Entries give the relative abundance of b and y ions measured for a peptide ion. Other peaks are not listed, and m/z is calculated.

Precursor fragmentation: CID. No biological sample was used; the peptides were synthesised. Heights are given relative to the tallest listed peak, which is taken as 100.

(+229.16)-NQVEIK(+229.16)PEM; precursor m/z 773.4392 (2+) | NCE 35
m/z: 344.213 | I: 7 [b1+] / m/z: 376.154 | I: 3 [y3+] /
m/z: 472.272 | I: 14 [b2+] / m/z: 571.340 | I: 21 [b3+] /
m/z: 585.866 | I: 100 [b6++] / m/z: 601.836 | I: 2 [y8++] /
m/z: 634.392 | I: 5 [b7++] / m/z: 698.914 | I: 51 [b8++] /
m/z: 700.383 | I: 36 [b4+] / m/z: 733.412 | I: 25 [y4+] /
m/z: 813.467 | I: 13 [b5+] / m/z: 846.496 | I: 12 [y5+] /
m/z: 975.538 | I: 13 [y6+] / m/z: 1074.607 | I: 7 [y7+] /
m/z: 1170.725 | I: 6 [b6+] / m/z: 1202.665 | I: 4 [y8+]

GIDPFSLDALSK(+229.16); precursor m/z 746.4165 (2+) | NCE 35
m/z: 376.276 | I: 40 [y1+] / m/z: 383.193 | I: 2 [b4+] /
m/z: 463.308 | I: 74 [y2+] / m/z: 530.261 | I: 6 [b5+] /
m/z: 555.324 | I: 1 [y8++] / m/z: 576.392 | I: 30 [y3+] /
m/z: 603.850 | I: 100 [y9++] / m/z: 617.293 | I: 13 [b6+] /
m/z: 647.429 | I: 24 [y4+] / m/z: 661.364 | I: 26 [y10++] /
m/z: 717.906 | I: 23 [y11++] / m/z: 730.377 | I: 35 [b7+] /
m/z: 762.456 | I: 45 [y5+] / m/z: 845.404 | I: 15 [b8+] /
m/z: 875.540 | I: 16 [y6+] / m/z: 916.441 | I: 26 [b9+] /
m/z: 962.572 | I: 15 [y7+] / m/z: 1029.525 | I: 49 [b10+] /
m/z: 1109.640 | I: 4 [y8+] / m/z: 1116.557 | I: 33 [b11+] /
m/z: 1206.693 | I: 5 [y9+] / m/z: 1321.720 | I: 1 [y10+]

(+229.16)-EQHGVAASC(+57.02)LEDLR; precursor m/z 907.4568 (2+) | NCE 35
m/z: 288.203 | I: 40 [y2+] / m/z: 359.213 | I: 14 [b1+] /
m/z: 403.230 | I: 5 [y3+] / m/z: 461.751 | I: 2 [b7++] /
m/z: 487.271 | I: 19 [b2+] / m/z: 505.267 | I: 3 [b8++] /
m/z: 532.273 | I: 3 [y4+] / m/z: 585.282 | I: 3 [b9++] /
m/z: 624.330 | I: 18 [b3+] / m/z: 641.824 | I: 2 [b10++] /
m/z: 645.357 | I: 8 [y5+] / m/z: 664.325 | I: 2 [y12++] /
m/z: 681.352 | I: 14 [b4+] / m/z: 706.346 | I: 3 [b11++] /
m/z: 728.354 | I: 2 [y13++] / m/z: 763.859 | I: 12 [b12++] /
m/z: 780.420 | I: 25 [b5+] / m/z: 805.387 | I: 5 [y6+] /
m/z: 820.401 | I: 5 [b13++] / m/z: 851.457 | I: 18 [b6+] /
m/z: 892.419 | I: 14 [y7+] / m/z: 922.494 | I: 10 [b7+] /
m/z: 963.456 | I: 13 [y8+] / m/z: 1009.526 | I: 3 [b8+] /
m/z: 1034.494 | I: 26 [y9+] / m/z: 1133.562 | I: 7 [y10+] /
m/z: 1169.557 | I: 8 [b9+] / m/z: 1190.583 | I: 36 [y11+] /
m/z: 1282.641 | I: 6 [b10+] / m/z: 1327.642 | I: 20 [y12+] /
m/z: 1411.684 | I: 10 [b11+] / m/z: 1455.701 | I: 12 [y13+] /
m/z: 1526.711 | I: 100 [b12+] / m/z: 1639.795 | I: 10 [b13+]

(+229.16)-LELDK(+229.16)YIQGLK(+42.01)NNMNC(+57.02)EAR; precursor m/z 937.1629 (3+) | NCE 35
m/z: 325.140 | I: 2 [y5++] / m/z: 343.254 | I: 18 [b1+] /
m/z: 375.199 | I: 5 [y3+] / m/z: 390.660 | I: 2 [y6++] /
m/z: 472.297 | I: 20 [b2+] / m/z: 504.703 | I: 8 [y8++] /
m/z: 529.337 | I: 27 [b5++] / m/z: 535.229 | I: 9 [y4+] /
m/z: 585.381 | I: 13 [b3+] / m/z: 589.756 | I: 16 [y9++] /
m/z: 610.868 | I: 60 [b6++] / m/z: 646.298 | I: 15 [y10++] /
m/z: 649.272 | I: 13 [y5+] / m/z: 667.410 | I: 56 [b7++] /
m/z: 674.808 | I: 19 [y11++] / m/z: 700.408 | I: 76 [b4+] /
m/z: 731.440 | I: 94 [b8++] / m/z: 738.838 | I: 11 [y12++] /
m/z: 759.950 | I: 42 [b9++] / m/z: 780.313 | I: 28 [y6+] /
m/z: 795.380 | I: 12 [y13++] / m/z: 816.492 | I: 48 [b10++] /
m/z: 876.911 | I: 16 [y14++] / m/z: 894.356 | I: 72 [y7+] /
m/z: 901.545 | I: 83 [b11++] / m/z: 958.567 | I: 23 [b12++] /
m/z: 1008.399 | I: 34 [y8+] / m/z: 1015.588 | I: 42 [b13++] /
m/z: 1055.540 | I: 100 [y15++] / m/z: 1057.666 | I: 19 [b5+] /
m/z: 1081.108 | I: 9 [b14++] / m/z: 1113.054 | I: 12 [y16++] /
m/z: 1138.130 | I: 6 [b15++] / m/z: 1169.596 | I: 31 [y17++] /
m/z: 1178.504 | I: 33 [y9+] / m/z: 1218.145 | I: 27 [b16++] /
m/z: 1220.729 | I: 10 [b6+] / m/z: 1234.117 | I: 24 [y18++] /
m/z: 1282.666 | I: 28 [b17++] / m/z: 1291.588 | I: 36 [y10+] /
m/z: 1318.185 | I: 22 [b18++] / m/z: 1333.813 | I: 13 [b7+] /
m/z: 1348.610 | I: 27 [y11+] / m/z: 1461.872 | I: 14 [b8+] /
m/z: 1476.668 | I: 19 [y12+] / m/z: 1518.893 | I: 4 [b9+] /
m/z: 1589.752 | I: 5 [y13+] / m/z: 1631.977 | I: 4 [b10+] /
m/z: 1752.816 | I: 2 [y14+]

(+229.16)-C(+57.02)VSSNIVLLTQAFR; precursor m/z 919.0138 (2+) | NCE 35
m/z: 322.187 | I: 3 [y2+] / m/z: 390.201 | I: 55 [b1+] /
m/z: 393.224 | I: 6 [y3+] / m/z: 424.753 | I: 3 [y7++] /
m/z: 474.287 | I: 4 [y8++] / m/z: 489.269 | I: 36 [b2+] /
m/z: 521.283 | I: 10 [y4+] / m/z: 530.829 | I: 3 [y9++] /
m/z: 576.301 | I: 22 [b3+] / m/z: 587.851 | I: 12 [y10++] /
m/z: 622.331 | I: 33 [y5+] / m/z: 631.367 | I: 6 [y11++] /
m/z: 663.333 | I: 17 [b4+] / m/z: 674.883 | I: 4 [y12++] /
m/z: 724.417 | I: 4 [y13++] / m/z: 735.415 | I: 33 [y6+] /
m/z: 777.376 | I: 85 [b5+] / m/z: 848.499 | I: 54 [y7+] /
m/z: 890.460 | I: 100 [b6+] / m/z: 947.567 | I: 57 [y8+] /
m/z: 989.529 | I: 78 [b7+] / m/z: 1060.651 | I: 30 [y9+] /
m/z: 1102.613 | I: 68 [b8+] / m/z: 1174.694 | I: 26 [y10+] /
m/z: 1215.697 | I: 33 [b9+] / m/z: 1261.726 | I: 29 [y11+] /
m/z: 1316.745 | I: 13 [b10+] / m/z: 1348.758 | I: 81 [y12+] /
m/z: 1444.803 | I: 4 [b11+] / m/z: 1447.827 | I: 49 [y13+] /
m/z: 1515.840 | I: 7 [b12+] / m/z: 1662.909 | I: 10 [b13+]

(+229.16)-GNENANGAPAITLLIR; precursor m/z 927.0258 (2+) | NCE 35
m/z: 287.192 | I: 4 [b1+] / m/z: 288.203 | I: 2 [y2+] /
m/z: 401.235 | I: 15 [b2+] / m/z: 514.371 | I: 5 [y4+] /
m/z: 530.277 | I: 27 [b3+] / m/z: 615.419 | I: 15 [y5+] /
m/z: 644.320 | I: 31 [b4+] / m/z: 662.391 | I: 5 [y13++] /
m/z: 715.357 | I: 19 [b5+] / m/z: 728.503 | I: 6 [y6+] /
m/z: 783.934 | I: 1 [y15++] / m/z: 799.540 | I: 3 [y7+] /
m/z: 829.400 | I: 29 [b6+] / m/z: 886.422 | I: 28 [b7+] /
m/z: 896.593 | I: 75 [y8+] / m/z: 957.459 | I: 100 [b8+] /
m/z: 967.630 | I: 11 [y9+] / m/z: 1024.651 | I: 28 [y10+] /
m/z: 1054.511 | I: 2 [b9+] / m/z: 1125.549 | I: 13 [b10+] /
m/z: 1138.694 | I: 27 [y11+] / m/z: 1209.731 | I: 20 [y12+] /
m/z: 1238.633 | I: 15 [b11+] / m/z: 1323.774 | I: 31 [y13+] /
m/z: 1339.680 | I: 5 [b12+] / m/z: 1452.764 | I: 12 [b13+] /
m/z: 1565.849 | I: 7 [b14+] / m/z: 1566.860 | I: 12 [y15+] /
m/z: 1678.932 | I: 18 [b15+]

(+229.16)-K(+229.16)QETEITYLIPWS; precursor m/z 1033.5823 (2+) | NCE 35
m/z: 389.182 | I: 8 [y3+] / m/z: 502.266 | I: 2 [y4+] /
m/z: 594.355 | I: 7 [b6++] / m/z: 644.879 | I: 17 [b7++] /
m/z: 726.411 | I: 54 [b8++] / m/z: 782.953 | I: 53 [b9++] /
m/z: 839.495 | I: 100 [b10++] / m/z: 844.529 | I: 1 [b3+] /
m/z: 888.021 | I: 2 [b11++] / m/z: 945.577 | I: 2 [b4+] /
m/z: 981.061 | I: 2 [b12++] / m/z: 1074.620 | I: 2 [b5+] /
m/z: 1187.704 | I: 4 [b6+] / m/z: 1288.751 | I: 2 [b7+] /
m/z: 1451.815 | I: 2 [b8+] / m/z: 1564.899 | I: 6 [b9+] /
m/z: 1677.983 | I: 36 [b10+]

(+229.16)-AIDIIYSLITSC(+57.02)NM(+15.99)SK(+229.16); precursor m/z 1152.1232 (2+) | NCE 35
m/z: 376.276 | I: 18 [y1+] / m/z: 414.291 | I: 5 [b2+] /
m/z: 463.308 | I: 4 [y2+] / m/z: 529.318 | I: 61 [b3+] /
m/z: 593.294 | I: 1 [y8++] / m/z: 610.343 | I: 3 [y3+] /
m/z: 642.402 | I: 28 [b4+] / m/z: 693.352 | I: 4 [y10++] /
m/z: 724.386 | I: 12 [y4+] / m/z: 755.486 | I: 36 [b5+] /
m/z: 774.884 | I: 1 [y11++] / m/z: 831.426 | I: 1 [y12++] /
m/z: 884.417 | I: 22 [y5+] / m/z: 887.968 | I: 4 [y13++] /
m/z: 918.550 | I: 29 [b6+] / m/z: 945.481 | I: 16 [y14++] /
m/z: 971.449 | I: 34 [y6+] / m/z: 1005.582 | I: 32 [b7+] /
m/z: 1072.496 | I: 100 [y7+] / m/z: 1118.666 | I: 50 [b8+] /
m/z: 1185.581 | I: 37 [y8+] / m/z: 1231.750 | I: 65 [b9+] /
m/z: 1298.665 | I: 23 [y9+] / m/z: 1332.798 | I: 32 [b10+] /
m/z: 1385.697 | I: 37 [y10+] / m/z: 1419.830 | I: 8 [b11+] /
m/z: 1548.760 | I: 43 [y11+] / m/z: 1579.860 | I: 2 [b12+] /
m/z: 1661.844 | I: 22 [y12+] / m/z: 1693.903 | I: 3 [b13+] /
m/z: 1774.928 | I: 34 [y13+] / m/z: 1840.939 | I: 5 [b14+] /
m/z: 1889.955 | I: 3 [y14+] / m/z: 1927.971 | I: 4 [b15+]

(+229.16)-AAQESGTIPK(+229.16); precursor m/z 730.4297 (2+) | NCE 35
m/z: 301.207 | I: 7 [b1+] / m/z: 372.244 | I: 7 [b2+] /
m/z: 372.744 | I: 2 [y5++] / m/z: 376.276 | I: 10 [y1+] /
m/z: 473.328 | I: 100 [y2+] / m/z: 500.303 | I: 11 [b3+] /
m/z: 586.413 | I: 7 [y3+] / m/z: 629.346 | I: 21 [b4+] /
m/z: 687.460 | I: 5 [y4+] / m/z: 716.378 | I: 12 [b5+] /
m/z: 744.482 | I: 6 [y5+] / m/z: 773.399 | I: 5 [b6+] /
m/z: 831.514 | I: 17 [y6+] / m/z: 874.447 | I: 25 [b7+] /
m/z: 960.556 | I: 10 [y7+] / m/z: 987.531 | I: 44 [b8+] /
m/z: 1084.584 | I: 1 [b9+] / m/z: 1088.615 | I: 4 [y8+] /
m/z: 1159.652 | I: 7 [y9+]

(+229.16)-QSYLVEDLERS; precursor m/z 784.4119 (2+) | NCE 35
m/z: 262.151 | I: 9 [y2+] / m/z: 358.229 | I: 3 [b1+] /
m/z: 424.211 | I: 2 [y7++] / m/z: 445.261 | I: 10 [b2+] /
m/z: 504.278 | I: 72 [y4+] / m/z: 562.285 | I: 9 [y9++] /
m/z: 608.324 | I: 16 [b3+] / m/z: 619.305 | I: 27 [y5+] /
m/z: 721.408 | I: 27 [b4+] / m/z: 731.891 | I: 55 [b10++] /
m/z: 748.347 | I: 18 [y6+] / m/z: 820.477 | I: 24 [b5+] /
m/z: 847.416 | I: 11 [y7+] / m/z: 949.519 | I: 26 [b6+] /
m/z: 960.500 | I: 14 [y8+] / m/z: 1064.546 | I: 100 [b7+] /
m/z: 1123.563 | I: 17 [y9+] / m/z: 1177.630 | I: 7 [b8+] /
m/z: 1306.673 | I: 18 [b9+]

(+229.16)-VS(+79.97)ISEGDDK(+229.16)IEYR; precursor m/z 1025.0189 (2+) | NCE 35
m/z: 329.239 | I: 12 [b1+] / m/z: 338.182 | I: 20 [y2+] /
m/z: 467.225 | I: 3 [y3+] / m/z: 496.237 | I: 2 [b2+] /
m/z: 526.801 | I: 2 [y6++] / m/z: 580.309 | I: 5 [y4+] /
m/z: 584.314 | I: 4 [y7++] / m/z: 609.321 | I: 5 [b3+] /
m/z: 612.825 | I: 3 [y8++] / m/z: 677.346 | I: 2 [y9++] /
m/z: 696.353 | I: 1 [b4+] / m/z: 720.862 | I: 4 [y10++] /
m/z: 735.368 | I: 4 [b9++] / m/z: 777.404 | I: 9 [y11++] /
m/z: 791.910 | I: 2 [b10++] / m/z: 825.396 | I: 7 [b5+] /
m/z: 860.903 | I: 11 [y12++] / m/z: 882.417 | I: 6 [b6+] /
m/z: 937.567 | I: 100 [y5+] / m/z: 997.444 | I: 40 [b7+] /
m/z: 1052.594 | I: 70 [y6+] / m/z: 1112.471 | I: 26 [b8+] /
m/z: 1167.621 | I: 3 [y7+] / m/z: 1224.642 | I: 25 [y8+] /
m/z: 1353.685 | I: 5 [y9+] / m/z: 1440.717 | I: 13 [y10+] /
m/z: 1553.801 | I: 6 [y11+] / m/z: 1582.813 | I: 3 [b10+] /
m/z: 1711.856 | I: 7 [b11+] / m/z: 1720.799 | I: 1 [y12+] /
m/z: 1874.919 | I: 3 [b12+]

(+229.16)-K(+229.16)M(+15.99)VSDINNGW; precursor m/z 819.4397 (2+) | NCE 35
m/z: 518.299 | I: 100 [b5++] / m/z: 574.841 | I: 25 [b6++] /
m/z: 587.428 | I: 25 [b1+] / m/z: 603.289 | I: 12 [y5+] /
m/z: 631.863 | I: 50 [b7++] / m/z: 688.884 | I: 88 [b8++] /
m/z: 717.395 | I: 75 [b9++] / m/z: 718.315 | I: 62 [y6+] /
m/z: 1035.591 | I: 38 [b5+] / m/z: 1148.675 | I: 25 [b6+]

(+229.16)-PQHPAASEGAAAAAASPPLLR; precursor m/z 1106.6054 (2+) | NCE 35
m/z: 455.282 | I: 23 [b2+] / m/z: 483.790 | I: 1 [y10++] /
m/z: 498.340 | I: 1 [y4+] / m/z: 519.309 | I: 1 [y11++] /
m/z: 588.304 | I: 3 [b10++] / m/z: 592.340 | I: 48 [b3+] /
m/z: 595.393 | I: 22 [y5+] / m/z: 623.823 | I: 4 [b11++] /
m/z: 647.859 | I: 2 [y14++] / m/z: 659.341 | I: 3 [b12++] /
m/z: 682.425 | I: 8 [y6+] / m/z: 689.393 | I: 4 [b4+] /
m/z: 694.860 | I: 3 [b13++] / m/z: 726.894 | I: 2 [y16++] /
m/z: 730.378 | I: 3 [b14++] / m/z: 753.462 | I: 7 [y7+] /
m/z: 760.430 | I: 12 [b5+] / m/z: 809.413 | I: 26 [b16++] /
m/z: 810.939 | I: 23 [y18++] / m/z: 824.499 | I: 13 [y8+] /
m/z: 831.467 | I: 12 [b6+] / m/z: 857.939 | I: 8 [b17++] /
m/z: 879.468 | I: 6 [y19++] / m/z: 895.536 | I: 9 [y9+] /
m/z: 918.500 | I: 4 [b7+] / m/z: 963.008 | I: 4 [b19++] /
m/z: 966.573 | I: 6 [y10+] / m/z: 1019.550 | I: 14 [b20++] /
m/z: 1037.610 | I: 10 [y11+] / m/z: 1047.542 | I: 23 [b8+] /
m/z: 1165.669 | I: 31 [y13+] / m/z: 1175.601 | I: 6 [b10+] /
m/z: 1246.638 | I: 8 [b11+] / m/z: 1294.711 | I: 7 [y14+] /
m/z: 1317.675 | I: 8 [b12+] / m/z: 1381.743 | I: 20 [y15+] /
m/z: 1388.712 | I: 6 [b13+] / m/z: 1452.781 | I: 15 [y16+] /
m/z: 1459.749 | I: 7 [b14+] / m/z: 1523.818 | I: 8 [y17+] /
m/z: 1530.786 | I: 11 [b15+] / m/z: 1617.818 | I: 14 [b16+] /
m/z: 1620.870 | I: 100 [y18+] / m/z: 1757.929 | I: 12 [y19+] /
m/z: 1925.008 | I: 1 [b19+]

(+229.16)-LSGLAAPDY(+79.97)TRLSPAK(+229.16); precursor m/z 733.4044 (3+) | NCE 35
m/z: 272.686 | I: 2 [y3++] / m/z: 316.202 | I: 1 [y4++] /
m/z: 343.254 | I: 13 [b1+] / m/z: 376.276 | I: 27 [y1+] /
m/z: 430.286 | I: 10 [b2+] / m/z: 447.313 | I: 6 [y2+] /
m/z: 450.795 | I: 3 [y6++] / m/z: 487.308 | I: 12 [b3+] /
m/z: 501.319 | I: 3 [y7++] / m/z: 544.366 | I: 50 [y3+] /
m/z: 600.392 | I: 29 [b4+] / m/z: 622.834 | I: 100 [y8++] /
m/z: 631.398 | I: 29 [y4+] / m/z: 671.429 | I: 60 [b5+] /
m/z: 680.347 | I: 26 [y9++] / m/z: 727.866 | I: 16 [b11++] /
m/z: 728.874 | I: 1 [y10++] / m/z: 742.466 | I: 38 [b6+] /
m/z: 744.482 | I: 18 [y5+] / m/z: 764.392 | I: 48 [y11++] /
m/z: 784.408 | I: 12 [b12++] / m/z: 799.911 | I: 37 [y12++] /
m/z: 827.924 | I: 11 [b13++] / m/z: 839.519 | I: 1 [b7+] /
m/z: 856.453 | I: 7 [y13++] / m/z: 876.450 | I: 6 [b14++] /
m/z: 884.963 | I: 18 [y14++] / m/z: 911.969 | I: 5 [b15++] /
m/z: 928.479 | I: 40 [y15++] / m/z: 954.546 | I: 40 [b8+] /
m/z: 1197.575 | I: 1 [b9+] / m/z: 1244.660 | I: 1 [y8+] /
m/z: 1298.623 | I: 1 [b10+] / m/z: 1456.740 | I: 7 [y10+] /
m/z: 1527.777 | I: 1 [y11+]